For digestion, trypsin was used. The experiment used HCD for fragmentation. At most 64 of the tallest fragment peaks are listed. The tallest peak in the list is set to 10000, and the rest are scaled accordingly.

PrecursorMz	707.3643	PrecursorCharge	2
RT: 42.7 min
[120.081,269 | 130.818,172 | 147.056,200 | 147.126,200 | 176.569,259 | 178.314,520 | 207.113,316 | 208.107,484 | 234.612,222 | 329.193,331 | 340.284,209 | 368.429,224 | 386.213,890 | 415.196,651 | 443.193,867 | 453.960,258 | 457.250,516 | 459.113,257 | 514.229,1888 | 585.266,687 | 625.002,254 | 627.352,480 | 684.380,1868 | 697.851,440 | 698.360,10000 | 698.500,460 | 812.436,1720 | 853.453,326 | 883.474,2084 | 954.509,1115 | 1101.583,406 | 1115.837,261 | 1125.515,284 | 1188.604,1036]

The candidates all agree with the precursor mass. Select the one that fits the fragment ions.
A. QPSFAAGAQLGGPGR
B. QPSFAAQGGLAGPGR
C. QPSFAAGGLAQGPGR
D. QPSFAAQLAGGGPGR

B, that is, QPSFAAQGGLAGPGR.

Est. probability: 0.99
Fragment annotation:
120.08	Imm-F
208.11	b2-H2O+
329.19	y3+
386.21	y4+
443.19	b4-NH3+
457.25	y5+
514.23	b5-NH3+
585.27	b6-NH3+
627.35	y7+
684.38	y8+
698.36	parent-H2O++
812.44	y9+
883.47	y10+
954.51	y11+
1101.58	y12+
1188.60	y13+